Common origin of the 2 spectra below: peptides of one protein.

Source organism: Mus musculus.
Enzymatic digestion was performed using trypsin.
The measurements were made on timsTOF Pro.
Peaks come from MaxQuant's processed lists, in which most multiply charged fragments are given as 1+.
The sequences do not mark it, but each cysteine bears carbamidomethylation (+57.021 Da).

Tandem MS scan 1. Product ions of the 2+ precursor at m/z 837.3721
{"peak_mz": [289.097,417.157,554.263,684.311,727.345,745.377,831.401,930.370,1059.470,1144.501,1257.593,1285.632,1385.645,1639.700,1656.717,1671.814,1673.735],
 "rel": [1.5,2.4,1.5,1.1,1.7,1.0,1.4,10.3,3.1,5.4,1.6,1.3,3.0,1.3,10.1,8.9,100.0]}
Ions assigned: 289.097 [b2], 417.157 [b3], 554.263 [y4], 684.311 [y10-18^2+], 727.345 [b5-17], 831.401 [b6], 930.370 [y7], 1144.501 [y8], 1257.593 [y9], 1385.645 [y10], 1673.735 [precursor]
Top candidate: CQQLK[hydroxyisobutyryl]SCEEFMK
Posterior probability: 90%

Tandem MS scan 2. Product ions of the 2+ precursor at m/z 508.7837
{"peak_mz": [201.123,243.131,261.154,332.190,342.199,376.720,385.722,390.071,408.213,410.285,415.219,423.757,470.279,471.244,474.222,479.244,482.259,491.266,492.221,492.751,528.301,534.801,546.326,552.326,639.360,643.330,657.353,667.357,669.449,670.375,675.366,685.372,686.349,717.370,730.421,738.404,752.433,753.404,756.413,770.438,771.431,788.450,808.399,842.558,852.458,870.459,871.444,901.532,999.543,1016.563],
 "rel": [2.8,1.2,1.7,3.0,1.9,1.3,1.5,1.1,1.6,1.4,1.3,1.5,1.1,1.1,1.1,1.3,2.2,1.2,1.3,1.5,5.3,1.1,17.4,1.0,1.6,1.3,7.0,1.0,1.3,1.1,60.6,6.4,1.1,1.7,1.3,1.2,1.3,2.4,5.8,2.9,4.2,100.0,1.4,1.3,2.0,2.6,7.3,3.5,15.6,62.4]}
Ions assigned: 201.123 [a2], 261.154 [y2], 332.190 [y3], 342.199 [b3], 385.722 [y6-18^2+], 415.219 [EK[hydroxyisobutyryl]A internal], 471.244 [b4], 528.301 [LEK[hydroxyisobutyryl]A internal], 546.326 [y4], 657.353 [y5-18], 667.357 [b5-18], 675.366 [y5], 685.372 [b5], 738.404 [b6-18], 756.413 [b6], 770.438 [y6-18], 771.431 [y6-17], 788.450 [y6], 852.458 [b7-18], 870.459 [b7], 901.532 [y7], 1016.563 [precursor]
Top candidate: DLLEK[hydroxyisobutyryl]ANK
Posterior probability: 90%

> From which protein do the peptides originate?
Calbindin (Calb1, P12658).

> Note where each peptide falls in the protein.
CQQLKSCEEFMK (94-105), DLLEKANK (129-136).

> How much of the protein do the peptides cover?
Out of 261 residues, 20; that is 8%.